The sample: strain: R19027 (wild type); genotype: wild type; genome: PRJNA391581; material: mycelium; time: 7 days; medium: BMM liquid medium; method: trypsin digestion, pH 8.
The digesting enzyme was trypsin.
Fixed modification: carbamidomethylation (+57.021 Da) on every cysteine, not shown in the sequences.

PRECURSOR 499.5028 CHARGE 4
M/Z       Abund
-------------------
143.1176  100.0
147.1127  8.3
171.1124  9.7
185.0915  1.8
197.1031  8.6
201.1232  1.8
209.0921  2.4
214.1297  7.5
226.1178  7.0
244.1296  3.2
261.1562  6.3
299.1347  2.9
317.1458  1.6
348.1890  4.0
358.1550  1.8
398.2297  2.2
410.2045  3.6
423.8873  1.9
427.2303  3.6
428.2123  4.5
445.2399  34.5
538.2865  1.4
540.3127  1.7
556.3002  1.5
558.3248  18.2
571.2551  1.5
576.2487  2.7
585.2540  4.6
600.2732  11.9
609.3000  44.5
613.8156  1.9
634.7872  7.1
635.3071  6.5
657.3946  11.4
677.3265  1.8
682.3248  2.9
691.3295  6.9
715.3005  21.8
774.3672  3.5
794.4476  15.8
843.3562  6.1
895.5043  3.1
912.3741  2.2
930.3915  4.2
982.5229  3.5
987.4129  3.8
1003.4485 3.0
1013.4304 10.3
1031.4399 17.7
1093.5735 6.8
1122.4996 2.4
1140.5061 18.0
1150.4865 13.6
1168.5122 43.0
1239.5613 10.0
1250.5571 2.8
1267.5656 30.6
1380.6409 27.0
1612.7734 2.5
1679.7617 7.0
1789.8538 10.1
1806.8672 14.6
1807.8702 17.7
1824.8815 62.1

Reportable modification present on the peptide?
The answer is no.

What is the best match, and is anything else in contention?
{"GIGRPSSDDQSTHVLPSNK": "99%"}

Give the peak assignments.
a2 (143.1176); y1 (147.1127); b2 (171.1124); int(PS) (185.0915); int(GR) (214.1297); y2-17 (244.1296); y2 (261.1562); int(PSN) (299.1347); int(QST) (317.1458); y3 (348.1890); y4-18 (427.2303); y4-17 (428.2123); y4 (445.2399); y5-18 (540.3127); y5 (558.3248); y6 (657.3946); y7 (794.4476); y8 (895.5043); y9 (982.5229); y10-17 (1093.5735); y17-18 (1806.8672); y17-17 (1807.8702); y17 (1824.8815)

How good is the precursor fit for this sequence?
The theoretical value, m/z 499.5027, yields a relative error of +0.2 ppm.

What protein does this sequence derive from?
Altered inheritance of mitochondria protein 21 (SMACR_03393, A0A8S8ZTY2), residues 150 to 168.